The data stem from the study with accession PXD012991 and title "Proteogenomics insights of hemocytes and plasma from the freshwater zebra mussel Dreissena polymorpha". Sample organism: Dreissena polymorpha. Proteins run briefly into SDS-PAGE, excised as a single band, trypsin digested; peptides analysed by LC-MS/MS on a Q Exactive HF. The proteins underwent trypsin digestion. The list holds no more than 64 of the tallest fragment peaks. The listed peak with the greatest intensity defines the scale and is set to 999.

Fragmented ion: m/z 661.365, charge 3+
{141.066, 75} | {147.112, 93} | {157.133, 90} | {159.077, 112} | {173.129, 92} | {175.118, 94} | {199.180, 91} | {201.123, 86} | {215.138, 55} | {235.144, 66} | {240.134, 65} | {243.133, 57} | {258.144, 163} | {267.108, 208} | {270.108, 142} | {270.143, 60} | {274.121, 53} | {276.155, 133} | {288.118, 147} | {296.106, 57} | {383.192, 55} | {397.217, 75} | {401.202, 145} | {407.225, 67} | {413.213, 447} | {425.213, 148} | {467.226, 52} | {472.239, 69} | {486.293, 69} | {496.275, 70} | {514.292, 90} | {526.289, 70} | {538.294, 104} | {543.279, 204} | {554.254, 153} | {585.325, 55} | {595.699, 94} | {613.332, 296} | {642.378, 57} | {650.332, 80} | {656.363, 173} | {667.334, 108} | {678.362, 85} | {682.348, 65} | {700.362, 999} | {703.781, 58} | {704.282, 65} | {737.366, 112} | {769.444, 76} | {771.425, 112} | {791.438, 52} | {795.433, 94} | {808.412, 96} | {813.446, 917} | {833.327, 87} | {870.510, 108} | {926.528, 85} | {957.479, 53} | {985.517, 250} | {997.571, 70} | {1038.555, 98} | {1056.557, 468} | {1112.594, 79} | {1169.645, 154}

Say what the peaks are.
y1 +K = 147.112, y2 +E = 276.155, y3 +H = 413.213, y4 +I = 526.289, y5 +S = 613.332, y6 +S = 700.362, y7 +L = 813.446, y7^2 = 407.225, y8 +I = 926.528, y9 +A = 997.571, y10 +D = 1112.594, y14^2 = 791.438, b2 +GT = 159.077, b3 +E = 288.118, b4 +L = 401.202, b5 +L = 514.292, b6 +K = 642.378, b7 +E = 771.425, b9 +VD = 985.517, b10 +A = 1056.557, b11 +I = 1169.645, b11^2 = 585.325, y2-H2O = 258.144, y6-H2O = 682.348, y7-H2O = 795.433, b2-H2O = 141.066, b3-H2O = 270.108, b4-H2O = 383.192, b5-H2O = 496.275, b10-H2O = 1038.555, a5 = 486.293, LS-CO internal = 173.129, LS internal = 201.123, EL-CO internal = 215.138, EL internal = 243.133, HE internal = 267.108, SSIH internal = 425.213, SIHE internal = 467.226, KEVD internal = 472.239

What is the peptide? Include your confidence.
GTELLKEVDAILSSIHEK [99%]

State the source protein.
Maestro heat-like repeat-containing protein family member 1 (DPMN_177843, A0A9D4IM11), residues 1098 to 1115.

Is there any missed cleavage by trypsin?
1, on the C-terminal side of K6.

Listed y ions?
y1, y2, y3, y4, y5, y6, y7, y8, y9, y10 and y14.